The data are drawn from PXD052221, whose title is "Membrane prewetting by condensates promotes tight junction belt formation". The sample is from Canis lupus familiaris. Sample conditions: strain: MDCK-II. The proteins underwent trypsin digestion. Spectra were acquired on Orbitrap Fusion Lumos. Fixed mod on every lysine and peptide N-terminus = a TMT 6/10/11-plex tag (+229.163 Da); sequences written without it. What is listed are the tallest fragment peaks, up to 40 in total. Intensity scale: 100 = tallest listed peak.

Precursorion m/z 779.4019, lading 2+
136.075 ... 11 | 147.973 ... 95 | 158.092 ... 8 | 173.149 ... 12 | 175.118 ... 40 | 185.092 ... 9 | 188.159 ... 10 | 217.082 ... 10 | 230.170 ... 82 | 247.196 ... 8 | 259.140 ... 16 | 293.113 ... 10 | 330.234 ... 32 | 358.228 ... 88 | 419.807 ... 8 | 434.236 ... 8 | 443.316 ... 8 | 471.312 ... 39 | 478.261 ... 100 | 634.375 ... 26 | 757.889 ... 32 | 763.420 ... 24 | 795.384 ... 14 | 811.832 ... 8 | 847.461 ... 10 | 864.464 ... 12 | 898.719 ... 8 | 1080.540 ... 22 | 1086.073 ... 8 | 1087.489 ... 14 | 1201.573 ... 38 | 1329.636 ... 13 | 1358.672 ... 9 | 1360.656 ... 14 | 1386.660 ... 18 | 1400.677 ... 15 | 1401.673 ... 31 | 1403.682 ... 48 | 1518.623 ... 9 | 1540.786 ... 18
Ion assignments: [(175.118, "y1 +R"), (478.261, "y4 +TTT"), (795.384, "y7 +TTD"), (1087.489, "y9 +YE"), (358.228, "b1 +Q"), (471.312, "b2 +L"), (634.375, "b3 +Y"), (763.420, "b4 +E"), (864.464, "b5 +T"), (1080.540, "b7 +TD"), (158.092, "y1-NH3"), (259.140, "y2-NH3"), (330.234, "a1"), (443.316, "a2"), (217.082, "internal TD"), (293.113, "internal YE"), (136.075, "Y immonium"), (230.170, "whole tag")]
Ranked matches:
1. QLYETTDTTTR	secure, 99%
Modifications: only the fixed ones | Precursor mass error: +0.5 ppm | Explained intensity: 56% | Bonds covered: 7 of 10 | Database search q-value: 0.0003 | From protein: Exportin 7 (XPO7, A0A8I3Q5B5) | Protein positions: 18-28 | Protein's organism: Canis lupus | Neutral mass: 1556.789 Da | Order not shown by the fragments: T6-D7